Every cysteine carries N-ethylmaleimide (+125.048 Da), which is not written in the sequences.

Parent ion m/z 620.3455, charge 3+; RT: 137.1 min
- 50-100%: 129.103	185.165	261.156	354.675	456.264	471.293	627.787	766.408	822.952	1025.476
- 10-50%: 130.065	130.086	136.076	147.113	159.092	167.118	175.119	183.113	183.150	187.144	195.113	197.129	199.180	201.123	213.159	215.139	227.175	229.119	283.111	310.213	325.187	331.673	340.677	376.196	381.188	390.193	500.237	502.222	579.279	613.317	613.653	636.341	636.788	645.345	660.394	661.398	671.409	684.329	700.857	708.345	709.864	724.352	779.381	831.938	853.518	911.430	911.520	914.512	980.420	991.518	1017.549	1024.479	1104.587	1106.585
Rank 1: LTLLEQGLNDTSATVRK
Posterior probability: 0.99
Molecular formula: C79H139N23O28; Calculated monoisotopic mass: 1858.0160 Da; Intensity explained: 25%; Backbone bonds with an ion: 7 of 16; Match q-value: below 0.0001; Source protein: Chromosome associated protein G, isoform F (Cap-G, A1Z987); Location: 281-297; Neutral mass: 1858.015 Da; Residues whose order the peaks leave open: L1-T2, Q6-L8, N9-T11, S12-R16
Fragment annotation:
129.10,y1-H2O
130.09,y1-NH3
147.11,y1
187.14,a2
197.13,b2-H2O
215.14,b2
310.21,b3-H2O
636.34,y12-H2O++
645.35,y12++
661.40,y6
700.86,y13-H2O++
709.86,y13++
766.41,y14++
822.95,y15++
991.52,y9

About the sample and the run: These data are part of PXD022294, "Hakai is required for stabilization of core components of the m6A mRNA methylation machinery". Taxonomy: Drosophila melanogaster. Experimental condition: strain: S2R+; material: cells; genotype: control knockdown (lacZ dsRNA). Peptides were produced with trypsin as the protease. Fragmentation by HCD; spectra measured on Q Exactive Plus.